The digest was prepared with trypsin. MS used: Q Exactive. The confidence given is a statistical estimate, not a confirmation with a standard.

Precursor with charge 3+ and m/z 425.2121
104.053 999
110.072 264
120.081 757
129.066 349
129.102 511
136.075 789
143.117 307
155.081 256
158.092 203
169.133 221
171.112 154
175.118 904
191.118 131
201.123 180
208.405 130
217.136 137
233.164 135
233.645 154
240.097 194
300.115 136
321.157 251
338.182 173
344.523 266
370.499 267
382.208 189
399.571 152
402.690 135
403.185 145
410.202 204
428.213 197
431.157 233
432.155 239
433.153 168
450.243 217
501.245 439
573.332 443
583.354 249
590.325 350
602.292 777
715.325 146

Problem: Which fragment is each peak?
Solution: 175.118 y(1), 338.182 y(2), 501.245 y(3), 602.292 y(4), 428.213 b(4), 158.092 y(1)-NH3, 321.157 y(2)-NH3, 715.325 y(5)-H2O, 240.097 b(2)-H2O, 410.202 b(4)-H2O, 143.117 int. AV-CO, 171.112 int. AV, 104.053 immonium M, 136.075 immonium Y

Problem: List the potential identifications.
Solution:
- EQAVLMTYYR (0.99)

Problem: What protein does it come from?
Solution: Glycerol-3-phosphate acyltransferase (plsB, P58130, Escherichia coli), residues 601 to 610.

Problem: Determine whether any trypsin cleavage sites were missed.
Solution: Zero missed sites.

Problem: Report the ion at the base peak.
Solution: You are looking at immonium M at m/z 104.053, which corresponds to the immonium ion of methionine.